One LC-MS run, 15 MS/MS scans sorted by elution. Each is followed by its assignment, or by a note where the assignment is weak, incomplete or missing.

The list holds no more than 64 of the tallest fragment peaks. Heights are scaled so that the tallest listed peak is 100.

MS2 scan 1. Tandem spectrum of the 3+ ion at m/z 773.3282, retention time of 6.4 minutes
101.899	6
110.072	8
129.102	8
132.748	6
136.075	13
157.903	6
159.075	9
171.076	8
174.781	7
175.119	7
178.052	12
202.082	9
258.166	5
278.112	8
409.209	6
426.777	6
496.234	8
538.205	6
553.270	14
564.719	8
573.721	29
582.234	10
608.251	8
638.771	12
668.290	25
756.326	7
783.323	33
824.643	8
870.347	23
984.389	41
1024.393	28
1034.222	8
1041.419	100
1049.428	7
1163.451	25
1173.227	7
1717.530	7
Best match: ASTYHNSSSNNLGNSDDTYNR as its M+1 isotope
Certainty: 99%
Identified fragments:
mz,ion
110.072,imm(H)
136.075,imm(Y)
159.075,b2
175.119,y1
202.082,int(NS)
278.112,int(YN)
553.270,y4
573.721,b11-NH3++
582.234,b11++
638.771,b12++
668.290,y5
783.323,y6
870.347,y7
984.389,y8
1024.393,y9-NH3
1041.419,y9
1049.428,b10
1163.451,b11

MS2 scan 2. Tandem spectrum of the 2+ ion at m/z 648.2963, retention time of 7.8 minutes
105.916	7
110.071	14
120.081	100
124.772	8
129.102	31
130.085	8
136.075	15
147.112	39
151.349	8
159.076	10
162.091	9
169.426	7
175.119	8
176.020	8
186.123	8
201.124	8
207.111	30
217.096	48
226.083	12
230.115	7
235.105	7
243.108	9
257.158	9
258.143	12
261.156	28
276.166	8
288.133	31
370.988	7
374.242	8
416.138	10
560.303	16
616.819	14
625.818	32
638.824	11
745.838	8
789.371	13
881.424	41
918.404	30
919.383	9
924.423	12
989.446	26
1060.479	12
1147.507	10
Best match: FSAAENDADINK as its M+1 isotope
Certainty: 90%
Identified fragments:
mz,ion
120.081,imm(F)
129.102,y1-H2O
130.085,y1-NH3
147.112,y1
159.076,int(SA)
207.111,a2
217.096,b2-H2O
235.105,b2
261.156,y2
288.133,b3-H2O
374.242,y3
416.138,int(NDAD)
560.303,y5
789.371,y7
918.404,y8
989.446,y9
1060.479,y10
1147.507,y11

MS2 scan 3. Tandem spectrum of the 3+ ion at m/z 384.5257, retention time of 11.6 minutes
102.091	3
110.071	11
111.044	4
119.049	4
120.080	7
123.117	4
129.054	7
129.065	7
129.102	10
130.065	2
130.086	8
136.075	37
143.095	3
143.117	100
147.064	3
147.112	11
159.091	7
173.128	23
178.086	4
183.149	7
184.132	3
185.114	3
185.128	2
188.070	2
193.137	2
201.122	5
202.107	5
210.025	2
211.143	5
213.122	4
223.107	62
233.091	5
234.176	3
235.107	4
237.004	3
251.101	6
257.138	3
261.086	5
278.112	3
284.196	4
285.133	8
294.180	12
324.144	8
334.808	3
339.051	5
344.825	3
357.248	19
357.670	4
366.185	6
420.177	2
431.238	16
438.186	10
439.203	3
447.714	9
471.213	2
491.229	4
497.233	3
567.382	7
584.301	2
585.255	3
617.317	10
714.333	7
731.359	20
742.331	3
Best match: none found

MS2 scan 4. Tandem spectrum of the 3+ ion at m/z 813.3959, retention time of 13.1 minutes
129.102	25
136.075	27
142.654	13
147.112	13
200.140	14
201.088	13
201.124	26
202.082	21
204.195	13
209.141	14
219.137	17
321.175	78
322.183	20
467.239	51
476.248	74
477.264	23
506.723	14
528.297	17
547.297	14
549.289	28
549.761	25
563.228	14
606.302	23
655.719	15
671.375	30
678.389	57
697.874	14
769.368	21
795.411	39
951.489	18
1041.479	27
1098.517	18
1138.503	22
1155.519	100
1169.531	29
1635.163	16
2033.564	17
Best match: HVQSILTDGM(+15.99)AINSNAYEGVSSK as its M+1 isotope
Certainty: 90%
Identified fragments:
mz,ion
129.102,y1-H2O
136.075,imm(Y)
147.112,y1
201.124,int(SI)
202.082,int(NS)
209.141,a2
321.175,y3
467.239,b9-H2O++
476.248,b9++
477.264,y5
547.297,b5-H2O
549.761,b10++
606.302,y6
678.389,b6
769.368,y7
951.489,b9
1041.479,y10
1098.517,b10
1138.503,y11-NH3
1155.519,y11

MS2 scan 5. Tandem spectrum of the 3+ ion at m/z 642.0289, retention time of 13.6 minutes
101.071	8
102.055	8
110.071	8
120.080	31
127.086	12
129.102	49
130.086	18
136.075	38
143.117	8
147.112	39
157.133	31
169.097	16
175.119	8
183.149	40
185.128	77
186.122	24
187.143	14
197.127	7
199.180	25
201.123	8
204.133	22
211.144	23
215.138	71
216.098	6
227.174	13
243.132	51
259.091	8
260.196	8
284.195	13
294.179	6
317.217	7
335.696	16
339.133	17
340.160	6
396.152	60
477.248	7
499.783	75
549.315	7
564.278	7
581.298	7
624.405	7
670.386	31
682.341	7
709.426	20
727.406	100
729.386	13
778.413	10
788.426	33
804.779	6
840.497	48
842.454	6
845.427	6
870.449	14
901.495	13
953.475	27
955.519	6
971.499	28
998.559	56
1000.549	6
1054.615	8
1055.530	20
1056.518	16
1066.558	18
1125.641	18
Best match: IEE(+57.02)EIKATIIGPNQALK
Certainty: 30%
Other contenders: IEEE(+57.02)IKATIIGPNQALK [30%]; IEEEIK(+57.02)ATIIGPNQALK [10%]
Identified fragments, assuming the first:
mz,ion
101.071,imm(Q)
102.055,imm(E)
129.102,y1-H2O
130.086,y1-NH3
147.112,y1
215.138,a2
243.132,b2
260.196,y2
284.195,int(IIG)
335.696,y6++
340.160,int(PNQ)
477.248,b8-H2O++
670.386,y6
727.406,y7
788.426,b14-H2O++
840.497,y8
842.454,a7
870.449,b7
971.499,b8
1054.615,y10

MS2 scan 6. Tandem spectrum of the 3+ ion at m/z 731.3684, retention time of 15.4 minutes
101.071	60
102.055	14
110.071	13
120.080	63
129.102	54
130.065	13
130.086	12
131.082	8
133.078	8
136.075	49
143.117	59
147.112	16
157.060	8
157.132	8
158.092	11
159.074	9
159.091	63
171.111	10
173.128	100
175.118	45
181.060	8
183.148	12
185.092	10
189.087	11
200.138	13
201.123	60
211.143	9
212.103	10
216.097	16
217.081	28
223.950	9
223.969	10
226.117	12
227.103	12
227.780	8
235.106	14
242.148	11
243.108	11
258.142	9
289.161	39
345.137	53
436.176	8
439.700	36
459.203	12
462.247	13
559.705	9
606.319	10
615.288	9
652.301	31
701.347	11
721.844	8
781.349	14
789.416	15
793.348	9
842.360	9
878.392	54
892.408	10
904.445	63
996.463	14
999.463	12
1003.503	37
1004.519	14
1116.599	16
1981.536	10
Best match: TVEEVLAKESLNPEFTDNR as its M+1 isotope
Certainty: 90%
Identified fragments:
mz,ion
102.055,imm(E)
120.080,imm(F)
158.092,y1-NH3
173.128,a2
175.118,y1
201.123,b2
289.161,y2
439.700,y7++
459.203,b4
652.301,y5
781.349,y6
878.392,y7

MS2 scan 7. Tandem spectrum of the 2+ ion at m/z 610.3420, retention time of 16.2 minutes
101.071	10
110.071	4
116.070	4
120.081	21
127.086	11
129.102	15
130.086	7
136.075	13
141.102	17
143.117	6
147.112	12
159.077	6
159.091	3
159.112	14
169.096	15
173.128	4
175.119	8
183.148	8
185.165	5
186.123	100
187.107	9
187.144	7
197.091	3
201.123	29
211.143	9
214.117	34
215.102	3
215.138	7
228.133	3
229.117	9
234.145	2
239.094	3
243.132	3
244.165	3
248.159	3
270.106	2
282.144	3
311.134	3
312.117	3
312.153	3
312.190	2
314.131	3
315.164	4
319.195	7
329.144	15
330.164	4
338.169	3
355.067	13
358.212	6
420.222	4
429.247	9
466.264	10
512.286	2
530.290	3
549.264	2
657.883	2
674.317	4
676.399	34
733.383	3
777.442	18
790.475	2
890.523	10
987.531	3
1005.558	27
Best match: NVDITPLFATK as its M+1 isotope
Certainty: 99%
Identified fragments:
mz,ion
120.081,imm(F)
129.102,y1-H2O
130.086,y1-NH3
147.112,y1
183.148,int(PL-CO)
186.123,a2
187.107,int(VD-CO)
187.144,int(IT-CO)
197.091,b2-NH3
201.123,int(DI-CO)
211.143,int(PL)
214.117,b2
215.102,int(VD)
215.138,int(IT)
229.117,int(DI)
248.159,y2
311.134,b3-H2O
312.117,b3-NH3
312.153,int(DIT-H2O)
312.190,int(ITP)
319.195,y3
329.144,b3
330.164,int(DIT)
358.212,int(PLF)
429.247,int(PLFA)
466.264,y4
530.290,int(PLFAT)
676.399,y6
777.442,y7
890.523,y8
1005.558,y9

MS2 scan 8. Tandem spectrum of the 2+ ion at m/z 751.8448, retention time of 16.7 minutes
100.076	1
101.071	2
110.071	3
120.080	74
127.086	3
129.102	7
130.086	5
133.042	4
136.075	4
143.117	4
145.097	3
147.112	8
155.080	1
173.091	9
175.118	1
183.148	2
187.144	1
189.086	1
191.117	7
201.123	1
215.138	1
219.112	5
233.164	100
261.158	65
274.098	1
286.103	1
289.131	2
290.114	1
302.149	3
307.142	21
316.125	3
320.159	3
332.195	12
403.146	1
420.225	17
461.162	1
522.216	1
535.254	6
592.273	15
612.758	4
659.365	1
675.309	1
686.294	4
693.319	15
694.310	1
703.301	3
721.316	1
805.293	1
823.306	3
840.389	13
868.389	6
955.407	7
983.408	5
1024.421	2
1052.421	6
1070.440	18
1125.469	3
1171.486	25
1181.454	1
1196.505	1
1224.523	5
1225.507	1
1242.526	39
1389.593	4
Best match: LFATS(+27.99)DFTGDLC(+57.02)K
Certainty: 85%
Identified fragments:
mz,ion
120.080,imm(F)
129.102,y1-H2O
130.086,y1-NH3
133.042,imm(C(cam))
145.097,int(AT-CO)
147.112,y1
155.080,int(AT-H2O)
173.091,int(AT)
191.117,int(FA-CO)
219.112,int(FA)
233.164,a2
261.158,b2
289.131,y2-H2O
290.114,y2-NH3
302.149,int(FAT-H2O)
307.142,y2
320.159,int(FAT)
332.195,b3
403.146,int(ATS(+27.99)D)
420.225,y3
535.254,y4
592.273,y5
612.758,y11-H2O++
675.309,y6-H2O
686.294,y12-H2O++
693.319,y6
840.389,y7
955.407,y8
1052.421,y9-H2O
1070.440,y9
1171.486,y10
1224.523,y11-H2O
1225.507,y11-NH3
1242.526,y11
1389.593,y12

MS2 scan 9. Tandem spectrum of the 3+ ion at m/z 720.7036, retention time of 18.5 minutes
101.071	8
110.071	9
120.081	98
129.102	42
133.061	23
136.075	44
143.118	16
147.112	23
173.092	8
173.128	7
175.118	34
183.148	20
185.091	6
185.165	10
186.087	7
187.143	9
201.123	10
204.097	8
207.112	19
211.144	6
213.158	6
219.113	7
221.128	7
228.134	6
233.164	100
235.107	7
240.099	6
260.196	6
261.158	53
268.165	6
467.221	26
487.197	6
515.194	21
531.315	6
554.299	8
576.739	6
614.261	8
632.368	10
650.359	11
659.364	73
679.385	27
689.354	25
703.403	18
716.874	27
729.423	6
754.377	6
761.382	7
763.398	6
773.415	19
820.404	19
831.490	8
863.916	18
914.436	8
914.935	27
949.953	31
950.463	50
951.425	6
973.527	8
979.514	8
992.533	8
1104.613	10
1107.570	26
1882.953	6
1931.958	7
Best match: LFATSDFTGDLC(+57.02)KATGSLVR as its M+1 isotope
Certainty: 90%
Identified fragments:
mz,ion
120.081,imm(F)
175.118,y1
233.164,a2
261.158,b2
531.315,y5
632.368,y6
689.354,y13++
703.403,y7
754.377,y14-NH3++
820.404,y15++
831.490,y8
863.916,y16++
914.436,y17++
914.935,y17++ isotope
949.953,y18++
973.527,y9-H2O
1104.613,y10

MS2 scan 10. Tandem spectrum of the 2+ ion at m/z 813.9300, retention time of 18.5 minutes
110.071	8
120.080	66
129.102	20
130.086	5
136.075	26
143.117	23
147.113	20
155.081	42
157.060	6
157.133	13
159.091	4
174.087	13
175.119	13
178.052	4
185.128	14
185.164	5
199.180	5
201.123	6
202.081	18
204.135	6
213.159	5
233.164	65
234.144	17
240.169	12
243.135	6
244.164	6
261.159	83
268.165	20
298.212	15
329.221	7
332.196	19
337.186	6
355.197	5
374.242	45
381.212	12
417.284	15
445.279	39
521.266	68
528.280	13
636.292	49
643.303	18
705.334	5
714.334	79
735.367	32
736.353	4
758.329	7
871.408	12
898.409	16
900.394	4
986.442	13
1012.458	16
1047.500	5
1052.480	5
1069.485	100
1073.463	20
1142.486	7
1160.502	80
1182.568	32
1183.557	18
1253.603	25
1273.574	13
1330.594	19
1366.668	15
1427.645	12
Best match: FILAIGNYVN(+0.98)GSTTR
Certainty: 99%
Identified fragments:
mz,ion
120.080,imm(F)
136.075,imm(Y)
157.133,int(LA-CO)
175.119,y1
185.128,int(LA)
233.164,a2
261.159,b2
298.212,int(ILA)
374.242,b3
417.284,a4
445.279,b4
521.266,y5
636.292,y6
735.367,y7
1012.458,y9
1069.485,y10
1182.568,y11
1253.603,y12

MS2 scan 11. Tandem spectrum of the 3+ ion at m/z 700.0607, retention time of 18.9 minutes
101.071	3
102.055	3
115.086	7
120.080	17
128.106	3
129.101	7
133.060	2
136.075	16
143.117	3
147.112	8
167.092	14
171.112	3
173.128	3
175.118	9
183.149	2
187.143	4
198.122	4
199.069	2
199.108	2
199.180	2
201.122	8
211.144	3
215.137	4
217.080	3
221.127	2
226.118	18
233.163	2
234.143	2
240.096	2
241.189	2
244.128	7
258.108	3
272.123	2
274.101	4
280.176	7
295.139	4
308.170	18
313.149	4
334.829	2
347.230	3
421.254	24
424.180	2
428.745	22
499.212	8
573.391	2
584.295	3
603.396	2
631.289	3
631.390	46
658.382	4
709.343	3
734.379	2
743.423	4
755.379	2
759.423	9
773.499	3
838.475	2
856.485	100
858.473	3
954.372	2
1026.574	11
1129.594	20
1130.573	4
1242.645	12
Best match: (+57.02)-HILPIPQSEGIPTQELLR
Certainty: 55%
Other contenders: H(+57.02)ILPIPQSEGIPTQELLR [15%]
Identified fragments, assuming the first:
mz,ion
101.071,imm(Q)
102.055,imm(E)
143.117,int(GI-CO)
167.092,a1
171.112,int(GI)
175.118,y1
183.149,int(LP-CO)
198.122,int(PQ-CO)
199.069,int(SE-H2O)
199.108,int(PT)
211.144,int(LP)
217.080,int(SE)
226.118,int(PQ)
240.096,int(QE-H2O)
258.108,int(QE)
274.101,int(SEG)
280.176,a2
295.139,int(PQS-H2O)
308.170,b2
313.149,int(PQS)
421.254,b3
428.745,y7++
499.212,int(PQSEG)
603.396,a5
631.390,b5
658.382,y5
838.475,y7-H2O
856.485,y7
1129.594,b10

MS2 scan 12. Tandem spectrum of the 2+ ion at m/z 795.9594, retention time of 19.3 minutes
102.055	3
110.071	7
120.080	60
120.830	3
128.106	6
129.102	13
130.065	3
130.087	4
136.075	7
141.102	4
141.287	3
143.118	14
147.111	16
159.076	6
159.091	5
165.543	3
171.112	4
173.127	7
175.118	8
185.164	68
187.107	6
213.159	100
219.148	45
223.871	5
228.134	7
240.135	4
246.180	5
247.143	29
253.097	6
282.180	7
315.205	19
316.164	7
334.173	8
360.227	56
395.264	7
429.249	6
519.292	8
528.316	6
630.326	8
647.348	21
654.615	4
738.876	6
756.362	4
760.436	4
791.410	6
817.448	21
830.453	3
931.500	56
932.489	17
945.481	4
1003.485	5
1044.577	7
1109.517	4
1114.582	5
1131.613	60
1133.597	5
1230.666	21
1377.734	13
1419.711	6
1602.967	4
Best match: IVFVSINGIQC(+57.02)IVK as its M+1 isotope
Certainty: 99%
Identified fragments:
mz,ion
120.080,imm(F)
129.102,y1-H2O
130.087,y1-NH3
143.118,int(GI-CO)
147.111,y1
171.112,int(GI)
185.164,a2
187.107,int(VS)
213.159,b2
219.148,int(VF-CO)
228.134,int(IN)
246.180,y2
247.143,int(VF)
316.164,int(FVS-H2O)
334.173,int(FVS)
360.227,b3
519.292,y4
528.316,b5-H2O
630.326,y5-NH3
647.348,y5
760.436,y6
817.448,y7
931.500,y8
1044.577,y9
1114.582,y10-NH3
1131.613,y10
1230.666,y11
1377.734,y12

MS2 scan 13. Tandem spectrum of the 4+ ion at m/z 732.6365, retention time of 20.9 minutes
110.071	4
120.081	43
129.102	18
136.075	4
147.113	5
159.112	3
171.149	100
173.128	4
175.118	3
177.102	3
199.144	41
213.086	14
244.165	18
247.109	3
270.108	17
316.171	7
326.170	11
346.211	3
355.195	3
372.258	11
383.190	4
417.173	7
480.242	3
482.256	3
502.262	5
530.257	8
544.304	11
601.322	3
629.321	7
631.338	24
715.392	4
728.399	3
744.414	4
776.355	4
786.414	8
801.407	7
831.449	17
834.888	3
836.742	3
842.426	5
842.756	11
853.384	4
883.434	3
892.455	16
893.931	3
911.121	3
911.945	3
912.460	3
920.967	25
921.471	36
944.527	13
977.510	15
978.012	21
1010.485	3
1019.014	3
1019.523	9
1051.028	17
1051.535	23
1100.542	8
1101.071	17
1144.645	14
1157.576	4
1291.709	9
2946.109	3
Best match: VVFGPDLVM(+15.99)LGPDE(+14.02)HFTVLSLSGDKPK
Certainty: 85%
Identified fragments:
mz,ion
110.071,imm(H)
120.081,imm(F)
129.102,y1-H2O
147.113,y1
171.149,a2
199.144,b2
213.086,int(PD)
244.165,y2
247.109,int(VM(+15.99))
270.108,int(GPD)
316.171,y6++
326.170,int(PDL)
346.211,b3
372.258,y3
383.190,int(GPDL)
417.173,int(FGPD)
544.304,y5
631.338,y6
728.399,b7
744.414,y7
786.414,y14++
831.449,y8
842.426,y23+++
842.756,y23+++ isotope
883.434,b16-H2O++
892.455,b16++
911.945,y17-H2O++
912.460,y17-NH3++
920.967,y17++
921.471,y17++ isotope
944.527,y9
977.510,y18++
978.012,y18++ isotope
1051.028,y19++
1051.535,y19++ isotope
1100.542,y20++
1144.645,y11
1291.709,y12

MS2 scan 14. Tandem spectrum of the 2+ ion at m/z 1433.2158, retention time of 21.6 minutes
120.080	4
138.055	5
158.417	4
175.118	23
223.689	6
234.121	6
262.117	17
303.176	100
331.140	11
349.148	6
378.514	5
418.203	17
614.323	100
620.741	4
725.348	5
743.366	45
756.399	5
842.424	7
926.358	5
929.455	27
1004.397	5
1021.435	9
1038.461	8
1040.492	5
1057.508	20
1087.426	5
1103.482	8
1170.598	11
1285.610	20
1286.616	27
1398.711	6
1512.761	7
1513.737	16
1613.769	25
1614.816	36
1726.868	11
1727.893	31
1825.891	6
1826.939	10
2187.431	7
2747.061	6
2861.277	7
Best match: NFSFNSNNLVITN(+0.98)IDIQSVEPVDQR as its M+1 isotope
Certainty: 50%
Other contenders: NFSFNSNNLVITNIDIQSVEPVDQR as its M+2 isotope [35%]
Identified fragments, assuming the first:
mz,ion
120.080,imm(F)
175.118,y1
234.121,a2
262.117,b2
303.176,y2
331.140,b3-H2O
349.148,b3
418.203,y3
614.323,y5
725.348,y6-H2O
743.366,y6
842.424,y7
929.455,y8
1021.435,b9-NH3
1038.461,b9
1040.492,y9-NH3
1057.508,y9
1170.598,y10
1285.610,y11
1286.616,y11 isotope
1398.711,y12
1513.737,y13
1727.893,y15
1826.939,y16

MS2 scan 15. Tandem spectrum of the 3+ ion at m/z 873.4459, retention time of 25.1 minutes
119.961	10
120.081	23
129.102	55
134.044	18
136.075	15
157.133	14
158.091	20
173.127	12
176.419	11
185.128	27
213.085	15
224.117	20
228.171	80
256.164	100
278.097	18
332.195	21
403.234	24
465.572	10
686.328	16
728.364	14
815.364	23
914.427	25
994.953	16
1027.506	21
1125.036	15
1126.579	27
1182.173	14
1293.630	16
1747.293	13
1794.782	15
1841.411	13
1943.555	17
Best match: AIALFLGPDFMTDVVIVETSDHAR as its M+1 isotope
Certainty: 90%
Identified fragments:
mz,ion
120.081,imm(F)
157.133,a2
158.091,y1-NH3
185.128,b2
213.085,int(PD)
228.171,a3
256.164,b3
332.195,int(ALF)
686.328,y6
815.364,y7
914.427,y8
994.953,y18++
1027.506,y9
1125.036,y20++
1126.579,y10

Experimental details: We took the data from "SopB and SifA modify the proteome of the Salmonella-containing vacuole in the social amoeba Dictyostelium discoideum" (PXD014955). The study's record names Dictyostelium discoideum and Salmonella enterica subsp. enterica serovar Typhimurium str. 14028S. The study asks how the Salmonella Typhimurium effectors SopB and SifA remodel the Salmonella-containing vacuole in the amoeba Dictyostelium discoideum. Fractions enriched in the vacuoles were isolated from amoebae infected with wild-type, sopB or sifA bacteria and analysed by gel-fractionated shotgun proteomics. The sample: fraction: gel slice 3. Protein digestion was performed with trypsin. MS/MS on Q Exactive, fragmentation by HCD.